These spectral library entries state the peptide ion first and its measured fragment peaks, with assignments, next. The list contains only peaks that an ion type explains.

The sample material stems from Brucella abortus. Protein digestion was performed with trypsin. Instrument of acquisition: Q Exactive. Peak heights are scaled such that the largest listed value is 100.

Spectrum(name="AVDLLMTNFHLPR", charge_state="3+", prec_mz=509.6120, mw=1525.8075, mzs=np.array([1128.600, 1015.522, 884.475, 783.429, 669.383, 564.799, 522.318, 500.230, 442.742, 385.257, 342.204, 286.141, 272.173, 245.132, 229.119, 217.137, 211.146, 201.124, 183.149, 175.119, 171.113, 143.118, 120.082]), intensities=np.array([14, 45, 57, 23, 17, 5, 22, 4, 14, 22, 14, 27, 40, 4, 36, 6, 7, 51, 23, 13, 37, 100, 13]), ann=["y9", "y8", "y7", "y6", "y5", "y9²⁺", "y4", "TNFH internal", "y7²⁺", "y3", "DLL internal", "b3", "y2", "LM internal", "DL internal", "LM-CO internal", "LP internal", "DL-CO internal", "LP-CO internal", "y1", "b2", "a2", "immonium F"])
Confidence: confident, 99%

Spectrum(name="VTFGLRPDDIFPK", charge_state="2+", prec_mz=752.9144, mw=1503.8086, mzs=np.array([1304.701, 1261.660, 1233.666, 1157.630, 1114.595, 1001.501, 886.479, 831.419, 504.319, 391.234, 244.166, 226.155, 201.125, 183.113, 173.129, 147.113, 130.087, 129.103, 120.081]), intensities=np.array([3, 77, 43, 3, 30, 72, 15, 2, 9, 12, 100, 21, 2, 6, 3, 19, 8, 20, 26]), ann=["y11", "b11", "a11", "y10", "b10", "b9", "b8", "y7", "y4", "y3", "y2", "y2-H2O", "b2", "b2-H2O", "a2", "y1", "y1-NH3", "y1-H2O", "immonium F"])
Confidence: confident, 99%